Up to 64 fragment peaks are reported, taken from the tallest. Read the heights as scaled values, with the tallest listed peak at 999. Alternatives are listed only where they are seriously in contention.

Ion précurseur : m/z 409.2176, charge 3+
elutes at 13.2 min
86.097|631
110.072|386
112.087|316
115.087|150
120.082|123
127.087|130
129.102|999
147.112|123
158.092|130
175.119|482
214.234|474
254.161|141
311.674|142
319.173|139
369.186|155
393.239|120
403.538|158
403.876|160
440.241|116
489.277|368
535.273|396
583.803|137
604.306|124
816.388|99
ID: RPRPDDGLSGR (0.99)
PTMs: none | Chemical formula: C49H84N20O17 | Monoisotopic mass: 1224.6323 Da | Mass error: -1.1 ppm | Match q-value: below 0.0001 | Source protein: Uncharacterized protein (DPMN_134819, A0A9D4FWC0) | Protein positions: 35-45 | Protein's organism: Dreissena polymorpha | Order taken from the database: P4-D5, G7-L8, S9-G10
Peak identities: {"175.119": "y1", "319.173": "y3", "489.277": "y5", "604.306": "y6", "816.388": "y8", "535.273": "y10++", "254.161": "b2", "311.674": "b5++", "369.186": "b6++", "158.092": "y1-NH3", "393.239": "b3-NH3", "403.538": "precursor-NH3+++", "86.097": "imm. L/I", "112.087": "imm. R-NH3", "403.876": "precursor-NH3+++ iso1"}

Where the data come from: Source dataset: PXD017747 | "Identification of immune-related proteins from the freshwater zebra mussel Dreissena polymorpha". The sample originates from Dreissena polymorpha. The sample was digested using trypsin. Spectrometer: Q Exactive HF.